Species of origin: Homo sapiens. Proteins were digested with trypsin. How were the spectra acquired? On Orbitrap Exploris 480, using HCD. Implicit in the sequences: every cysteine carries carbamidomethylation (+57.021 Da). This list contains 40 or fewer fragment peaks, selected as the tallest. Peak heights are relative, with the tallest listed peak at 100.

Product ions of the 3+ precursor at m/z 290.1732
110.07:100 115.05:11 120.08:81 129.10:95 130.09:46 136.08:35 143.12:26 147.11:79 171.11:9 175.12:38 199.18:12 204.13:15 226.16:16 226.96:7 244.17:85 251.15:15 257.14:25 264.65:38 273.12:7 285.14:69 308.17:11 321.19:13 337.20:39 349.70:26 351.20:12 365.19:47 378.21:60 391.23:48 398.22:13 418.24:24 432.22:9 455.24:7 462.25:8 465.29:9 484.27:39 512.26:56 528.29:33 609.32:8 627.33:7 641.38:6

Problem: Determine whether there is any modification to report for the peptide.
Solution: Negative.

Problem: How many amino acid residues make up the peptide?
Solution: Residue count: 8.

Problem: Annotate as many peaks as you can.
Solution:
y1+: 147.11
y2+: 244.17
y3+: 391.23
y4+: 528.29
y4++: 264.65
y5+: 641.38
y5++: 321.19
y6++: 349.70
y7++: 378.21
b2+: 171.11
y1-H2O+: 129.10
y1-NH3+: 130.09
y2-H2O+: 226.16
a2+: 143.12
int GG: 115.05
int LH: 251.15
int HF-CO: 257.14
int HF: 285.14
int GLH: 308.17
int GGLH: 365.19
int LHF: 398.22
int GLHF: 455.24
immonium H: 110.07
immonium F: 120.08

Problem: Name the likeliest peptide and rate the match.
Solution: LGGLHFPK
Assignment confidence: 0.99
Not ruled out: none in contention